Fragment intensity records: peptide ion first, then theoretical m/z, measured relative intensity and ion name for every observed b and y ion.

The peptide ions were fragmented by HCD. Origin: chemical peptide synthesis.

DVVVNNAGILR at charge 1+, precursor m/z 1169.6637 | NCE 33
m/z 1054.637, Int. 100 y10
m/z 175.119, Int. 50 y1
m/z 314.171, Int. 27 b3
m/z 215.103, Int. 15 b2
m/z 955.568, Int. 11 y9
m/z 458.309, Int. 11 y4
m/z 712.362, Int. 11 b7
m/z 529.346, Int. 10 y5

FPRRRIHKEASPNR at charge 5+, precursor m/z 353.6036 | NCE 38
m/z 386.215, Int. 100 y3
m/z 289.162, Int. 90 y2
m/z 175.119, Int. 65 y1
m/z 482.291, Int. 57 b7(2+)
m/z 193.611, Int. 25 y3(2+)
m/z 364.561, Int. 22 b8(3+)
m/z 321.863, Int. 14 b7(3+)
m/z 546.339, Int. 13 b8(2+)
m/z 357.220, Int. 9 b5(2+)
m/z 407.576, Int. 7 b9(3+)
m/z 431.255, Int. 7 b10(3+)
m/z 413.762, Int. 7 b6(2+)
m/z 401.230, Int. 4 b3
m/z 473.247, Int. 3 y4
m/z 610.860, Int. 3 b9(2+)
m/z 646.378, Int. 3 b10(2+)
m/z 963.575, Int. 2 b7
m/z 557.331, Int. 2 b4
m/z 279.169, Int. 1 b4(2+)

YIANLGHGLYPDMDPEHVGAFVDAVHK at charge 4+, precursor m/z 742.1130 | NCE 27
m/z 897.099, Int. 100 y25(3+)
m/z 932.438, Int. 41 y17(2+)
m/z 621.961, Int. 28 y17(3+)
m/z 703.365, Int. 24 y13(2+)
m/z 277.155, Int. 23 b2
m/z 826.398, Int. 15 y15(2+)
m/z 826.421, Int. 15 b8
m/z 943.500, Int. 15 y9
m/z 1102.568, Int. 14 b10
m/z 939.505, Int. 11 b9
m/z 934.794, Int. 9 y26(3+)
m/z 873.420, Int. 9 y24(3+)
m/z 883.912, Int. 7 y16(2+)
m/z 1013.970, Int. 6 y18(2+)
m/z 284.172, Int. 6 y2
m/z 590.317, Int. 5 y11(2+)
m/z 676.316, Int. 5 y18(3+)
m/z 797.711, Int. 4 y22(3+)
m/z 454.277, Int. 4 y4
m/z 760.878, Int. 4 y14(2+)
m/z 1042.568, Int. 4 y10
m/z 1099.023, Int. 4 y20(2+)
m/z 815.441, Int. 3 y7
m/z 551.788, Int. 3 b10(2+)
m/z 835.406, Int. 3 y23(3+)
m/z 470.256, Int. 3 b9(2+)
m/z 348.192, Int. 2 b3
m/z 348.194, Int. 2 y10(3+)
m/z 778.704, Int. 2 y21(3+)
m/z 886.478, Int. 2 y8
m/z 668.373, Int. 2 y6
m/z 569.304, Int. 2 y5
m/z 1405.722, Int. 2 y13
m/z 1011.973, Int. 2 b18(2+)
m/z 462.235, Int. 2 b4
m/z 147.113, Int. 1 y1
m/z 413.714, Int. 1 b8(2+)
m/z 1070.512, Int. 1 y19(2+)
m/z 575.319, Int. 1 b5
m/z 1196.063, Int. 1 y22(2+)
m/z 780.861, Int. 1 b14(2+)
m/z 1076.002, Int. 1 b20(2+)
m/z 769.399, Int. 1 b7
m/z 1179.627, Int. 1 y11
m/z 600.314, Int. 1 b11(2+)
m/z 521.788, Int. 1 y10(2+)

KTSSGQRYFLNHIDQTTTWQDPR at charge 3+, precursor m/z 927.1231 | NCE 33
m/z 272.172, Int. 100 y2
m/z 175.119, Int. 12 y1
m/z 710.360, Int. 8 b12(2+)
m/z 1247.565, Int. 5 y10
m/z 824.416, Int. 4 b14(2+)
m/z 1282.654, Int. 2 b11
m/z 766.902, Int. 2 b13(2+)
m/z 903.432, Int. 2 y7
m/z 1004.480, Int. 2 y8
m/z 641.831, Int. 2 b11(2+)
m/z 745.395, Int. 2 b7
m/z 701.337, Int. 2 y5
m/z 802.384, Int. 2 y6
m/z 1168.611, Int. 2 b10
m/z 1132.538, Int. 2 y9
m/z 888.445, Int. 1 b15(2+)
m/z 1055.527, Int. 1 b9
m/z 1360.649, Int. 1 y11
m/z 1254.599, Int. 1 b21(2+)
m/z 230.150, Int. 1 b2
m/z 908.458, Int. 1 b8
m/z 159.095, Int. 1 b3(2+)

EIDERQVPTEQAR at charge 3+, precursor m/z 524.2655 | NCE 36
m/z 701.358, Int. 100 y6
m/z 604.305, Int. 35 y5
m/z 664.831, Int. 32 y11(2+)
m/z 607.318, Int. 20 y10(2+)
m/z 503.257, Int. 17 y4
m/z 351.182, Int. 15 y6(2+)
m/z 374.215, Int. 13 y3
m/z 771.363, Int. 13 b6
m/z 175.119, Int. 10 y1
m/z 643.305, Int. 9 b5
m/z 542.797, Int. 5 y9(2+)
m/z 870.432, Int. 4 b7
m/z 246.156, Int. 3 y2
m/z 800.426, Int. 3 y7
m/z 721.373, Int. 3 y12(2+)
m/z 928.485, Int. 2 y8
m/z 243.134, Int. 2 b2

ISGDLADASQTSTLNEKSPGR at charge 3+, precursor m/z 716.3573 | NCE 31
m/z 831.408, Int. 100 y16(2+)
m/z 795.890, Int. 79 y15(2+)
m/z 1017.490, Int. 64 y20(2+)
m/z 373.172, Int. 54 b4
m/z 738.376, Int. 54 y14(2+)
m/z 702.857, Int. 53 y13(2+)
m/z 973.974, Int. 49 y19(2+)
m/z 416.225, Int. 47 y4
m/z 329.193, Int. 44 y3
m/z 201.123, Int. 43 b2
m/z 787.406, Int. 30 y7
m/z 887.950, Int. 27 y17(2+)
m/z 1189.617, Int. 25 y11
m/z 1088.569, Int. 22 y10
m/z 544.320, Int. 20 y5
m/z 659.341, Int. 16 y12(2+)
m/z 595.312, Int. 14 y11(2+)
m/z 945.464, Int. 14 y18(2+)
m/z 1001.537, Int. 13 y9
m/z 900.490, Int. 13 y8
m/z 1404.708, Int. 11 y13
m/z 673.363, Int. 10 y6
m/z 1317.676, Int. 10 y12
m/z 175.119, Int. 9 y1
m/z 544.788, Int. 7 y10(2+)
m/z 486.256, Int. 6 b5
m/z 1590.772, Int. 5 y15
m/z 1475.745, Int. 5 y14
m/z 258.145, Int. 5 b3
m/z 672.320, Int. 4 b7
m/z 557.293, Int. 3 b6
m/z 501.272, Int. 3 y9(2+)
m/z 232.140, Int. 3 y2
m/z 743.357, Int. 2 b8
m/z 450.749, Int. 2 y8(2+)

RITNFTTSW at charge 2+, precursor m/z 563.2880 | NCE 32
m/z 205.097, Int. 100 y1
m/z 292.129, Int. 77 y2
m/z 921.479, Int. 75 b8
m/z 834.447, Int. 58 b7
m/z 733.399, Int. 40 b6
m/z 632.352, Int. 37 b5
m/z 485.283, Int. 32 b4
m/z 393.177, Int. 4 y3
m/z 371.240, Int. 4 b3
m/z 367.203, Int. 4 b6(2+)
m/z 316.679, Int. 4 b5(2+)
m/z 270.192, Int. 3 b2